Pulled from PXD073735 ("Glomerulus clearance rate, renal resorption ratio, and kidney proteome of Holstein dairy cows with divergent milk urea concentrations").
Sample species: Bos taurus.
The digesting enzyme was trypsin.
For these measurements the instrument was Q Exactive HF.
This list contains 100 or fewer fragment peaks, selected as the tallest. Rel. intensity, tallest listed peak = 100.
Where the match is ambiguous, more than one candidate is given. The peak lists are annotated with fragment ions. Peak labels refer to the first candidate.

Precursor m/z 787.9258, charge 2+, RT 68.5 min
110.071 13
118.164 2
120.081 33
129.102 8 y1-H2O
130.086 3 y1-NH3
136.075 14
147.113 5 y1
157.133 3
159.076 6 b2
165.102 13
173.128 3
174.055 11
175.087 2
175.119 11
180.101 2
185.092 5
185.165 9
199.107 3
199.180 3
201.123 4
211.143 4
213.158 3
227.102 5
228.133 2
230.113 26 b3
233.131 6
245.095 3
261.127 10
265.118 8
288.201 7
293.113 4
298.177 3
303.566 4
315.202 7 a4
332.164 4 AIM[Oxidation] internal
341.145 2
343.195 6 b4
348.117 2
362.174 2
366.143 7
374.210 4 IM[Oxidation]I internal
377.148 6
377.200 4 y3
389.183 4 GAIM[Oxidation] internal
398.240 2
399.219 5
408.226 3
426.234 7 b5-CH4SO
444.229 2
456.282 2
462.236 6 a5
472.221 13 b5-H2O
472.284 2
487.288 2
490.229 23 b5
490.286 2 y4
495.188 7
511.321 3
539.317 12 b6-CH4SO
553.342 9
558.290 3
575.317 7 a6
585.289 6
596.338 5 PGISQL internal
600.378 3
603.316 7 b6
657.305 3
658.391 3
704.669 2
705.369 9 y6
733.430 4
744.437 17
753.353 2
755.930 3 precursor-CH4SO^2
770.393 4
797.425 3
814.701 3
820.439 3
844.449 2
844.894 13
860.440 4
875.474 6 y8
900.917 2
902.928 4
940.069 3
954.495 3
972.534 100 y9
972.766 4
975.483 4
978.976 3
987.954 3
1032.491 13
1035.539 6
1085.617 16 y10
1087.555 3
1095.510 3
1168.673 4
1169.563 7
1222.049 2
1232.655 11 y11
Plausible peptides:
1. TGAIM[Oxidation]IPGISQLTEK (0.99)
Modifications: oxidation on M5
Share of listed intensity explained: 44%
Cleavages seen: 10 of 14
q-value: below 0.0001
Protein match: medium-chain acyl-CoA ligase (ACSM5, E1BHV3)
Organism: Bos taurus
Precursor neutral mass: 1573.837 Da
Residues whose order the peaks leave open: T1-G2, G8-I9, S10-Q11, T13-E14